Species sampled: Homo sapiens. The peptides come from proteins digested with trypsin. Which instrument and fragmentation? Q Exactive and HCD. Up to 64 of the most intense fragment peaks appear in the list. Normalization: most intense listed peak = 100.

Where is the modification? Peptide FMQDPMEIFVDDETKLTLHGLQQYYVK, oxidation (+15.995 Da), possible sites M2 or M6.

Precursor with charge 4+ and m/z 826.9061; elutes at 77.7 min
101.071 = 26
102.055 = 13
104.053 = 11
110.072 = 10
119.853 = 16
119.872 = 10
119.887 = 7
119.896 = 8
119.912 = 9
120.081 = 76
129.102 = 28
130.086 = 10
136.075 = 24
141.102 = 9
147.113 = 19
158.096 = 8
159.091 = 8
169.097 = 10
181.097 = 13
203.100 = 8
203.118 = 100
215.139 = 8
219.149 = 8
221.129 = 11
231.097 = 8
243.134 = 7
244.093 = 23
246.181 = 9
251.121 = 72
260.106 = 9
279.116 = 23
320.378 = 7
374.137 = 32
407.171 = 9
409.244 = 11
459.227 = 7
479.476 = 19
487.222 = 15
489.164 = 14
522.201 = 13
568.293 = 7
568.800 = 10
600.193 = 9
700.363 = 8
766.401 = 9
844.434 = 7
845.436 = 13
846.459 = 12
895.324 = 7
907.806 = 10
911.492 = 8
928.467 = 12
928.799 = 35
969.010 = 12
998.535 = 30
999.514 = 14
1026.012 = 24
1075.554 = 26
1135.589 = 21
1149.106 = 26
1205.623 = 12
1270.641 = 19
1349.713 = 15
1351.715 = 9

M6 carries the modification: FMQDPM(+15.99)EIFVDDETKLTLHGLQQYYVK. Modification at M6 explains b2+ at 279.116, b4+ at 522.201 and y23+++ at 928.467; modification at M2 does not.

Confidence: 0.99
Interpreted peaks:
101.071 → Imm-Q
102.055 → Imm-E
104.053 → Imm-M
110.072 → Imm-H
120.081 → Imm-F
129.102 → y1-H2O+
130.086 → y1-NH3+
136.075 → Imm-Y
147.113 → y1+
203.100 → int(ET-CO)
215.139 → int(LT)
231.097 → int(ET)
243.134 → int(EI)
244.093 → int(QD)
246.181 → y2+
251.121 → a2+
260.106 → int(MQ)
279.116 → b2+
374.137 → int(PM(+15.99)E)
407.171 → b3+
409.244 → y3+
487.222 → int(PM(+15.99)EI)
489.164 → int(DPM(+15.99)E)
522.201 → b4+
568.293 → y9++
568.800 → y9++ M+1
700.363 → y5+
766.401 → y19+++
895.324 → b7+
928.467 → y23+++
928.799 → y23+++ M+1
998.535 → y8+
1026.012 → y17++
1075.554 → y18++
1135.589 → y9+
1149.106 → y19++
1205.623 → y20++
1349.713 → y11+